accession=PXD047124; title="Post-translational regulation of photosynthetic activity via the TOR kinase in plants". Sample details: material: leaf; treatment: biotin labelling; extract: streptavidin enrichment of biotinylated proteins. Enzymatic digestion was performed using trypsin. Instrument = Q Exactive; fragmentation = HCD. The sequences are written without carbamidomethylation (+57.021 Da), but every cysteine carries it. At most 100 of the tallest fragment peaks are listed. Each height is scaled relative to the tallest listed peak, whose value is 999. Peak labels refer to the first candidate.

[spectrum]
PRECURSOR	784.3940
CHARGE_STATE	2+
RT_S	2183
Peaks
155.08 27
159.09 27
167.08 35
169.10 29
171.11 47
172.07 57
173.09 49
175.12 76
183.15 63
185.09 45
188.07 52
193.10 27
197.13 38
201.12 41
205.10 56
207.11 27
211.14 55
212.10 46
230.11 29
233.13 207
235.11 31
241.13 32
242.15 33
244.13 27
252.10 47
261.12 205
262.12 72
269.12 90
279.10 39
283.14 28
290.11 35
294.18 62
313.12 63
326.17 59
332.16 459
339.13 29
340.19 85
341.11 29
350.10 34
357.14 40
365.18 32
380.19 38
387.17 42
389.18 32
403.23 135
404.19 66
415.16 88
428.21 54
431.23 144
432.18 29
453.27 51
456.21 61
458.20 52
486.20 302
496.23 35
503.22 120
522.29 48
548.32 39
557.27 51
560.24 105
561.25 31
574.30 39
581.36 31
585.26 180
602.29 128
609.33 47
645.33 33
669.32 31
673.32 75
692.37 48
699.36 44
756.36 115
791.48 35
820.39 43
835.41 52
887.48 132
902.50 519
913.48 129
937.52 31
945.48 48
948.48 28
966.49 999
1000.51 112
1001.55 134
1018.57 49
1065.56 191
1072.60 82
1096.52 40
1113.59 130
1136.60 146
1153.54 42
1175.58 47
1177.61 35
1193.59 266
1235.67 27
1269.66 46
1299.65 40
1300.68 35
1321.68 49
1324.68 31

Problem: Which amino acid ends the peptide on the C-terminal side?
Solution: Lysine, i.e. K.

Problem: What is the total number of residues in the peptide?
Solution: The peptide is 14 residues long.

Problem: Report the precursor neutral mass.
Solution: Applying (m/z − 1.00728) × 2 yields 1566.773 Da.

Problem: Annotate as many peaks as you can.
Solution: b2 at 172.07; a3 at 241.13; b3-NH3 at 252.10; b3 at 269.12; y2 at 294.18; internal-PYA at 332.16; internal-SM[Oxidation]D at 350.10; a4 at 404.19; b4-NH3 at 415.16; internal-PYAV at 431.23; b4 at 432.18; b5-NH3 at 486.20; b5 at 503.22; y4 at 522.29; internal-PISM[Oxidation]D at 560.24; b6-NH3 at 585.26; b6 at 602.29; y5 at 669.32; internal-PISM[Oxidation]DI at 673.32; y6 at 756.36; y8-CH4SO at 902.50; y8-H2O at 948.48; y8 at 966.49; y9 at 1065.56; y10-CH4SO at 1072.60; y10 at 1136.60; y11-CH4SO at 1235.67; y11 at 1299.65

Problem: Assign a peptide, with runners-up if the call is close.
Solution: GNPYAVPISM[Oxidation]DIFK, probability 98%

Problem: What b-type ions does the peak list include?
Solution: b2, b3, b4, b5 and b6.

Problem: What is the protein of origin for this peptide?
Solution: Ethanolamine-phosphate cytidylyltransferase (LOC104247382, A0A1U7YR35, Nicotiana sylvestris), residues 352 to 365.

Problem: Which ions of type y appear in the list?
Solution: y2, y4, y5, y6, y8, y9, y10 and y11.

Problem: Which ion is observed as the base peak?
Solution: m/z 966.49 = y8; the last 8 residues (PISMDIFK), charge 1+.